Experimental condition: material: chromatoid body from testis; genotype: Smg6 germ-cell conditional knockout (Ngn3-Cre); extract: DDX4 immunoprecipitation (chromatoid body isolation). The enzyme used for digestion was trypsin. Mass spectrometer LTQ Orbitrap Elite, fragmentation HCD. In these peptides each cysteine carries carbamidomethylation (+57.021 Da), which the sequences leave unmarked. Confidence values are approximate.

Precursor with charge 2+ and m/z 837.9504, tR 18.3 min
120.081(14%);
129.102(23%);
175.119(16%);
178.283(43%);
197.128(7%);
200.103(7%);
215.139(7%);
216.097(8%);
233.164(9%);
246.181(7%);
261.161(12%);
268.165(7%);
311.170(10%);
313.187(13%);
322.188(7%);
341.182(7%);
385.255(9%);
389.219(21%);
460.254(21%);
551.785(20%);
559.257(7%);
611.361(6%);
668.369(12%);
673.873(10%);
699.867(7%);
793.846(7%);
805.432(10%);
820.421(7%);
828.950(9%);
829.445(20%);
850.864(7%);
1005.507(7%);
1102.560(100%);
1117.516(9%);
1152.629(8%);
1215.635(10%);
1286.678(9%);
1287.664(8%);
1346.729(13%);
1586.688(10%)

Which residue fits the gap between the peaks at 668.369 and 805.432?
Taking the difference yields 137.063, in agreement with histidine (H), residue mass 137.059.

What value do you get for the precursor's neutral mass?
The calculation (m/z − 1.00728) × 2 returns 1673.886 Da.

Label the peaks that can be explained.
120.081 is immonium F, 175.119 is y1, 200.103 is int. QA, 233.164 is a2, 261.161 is b2, 313.187 is int. LQA, 385.255 is y3, 389.219 is b3, 460.254 is b4, 551.785 is y10 2+, 668.369 is y6, 805.432 is y7, 828.950 is prec-H2O 2+, 829.445 is prec-NH3 2+, 1005.507 is y9, 1102.560 is y10, 1215.635 is y11, 1286.678 is y12

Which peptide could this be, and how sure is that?
FLQALPAEHGPEPLR
Estimated confidence: 99%
Other candidates: none

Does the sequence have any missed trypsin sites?
Zero missed sites.

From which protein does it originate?
Chromodomain-helicase-DNA-binding protein 1-like (Chd1l, Q9CXF7), residues 8 to 22.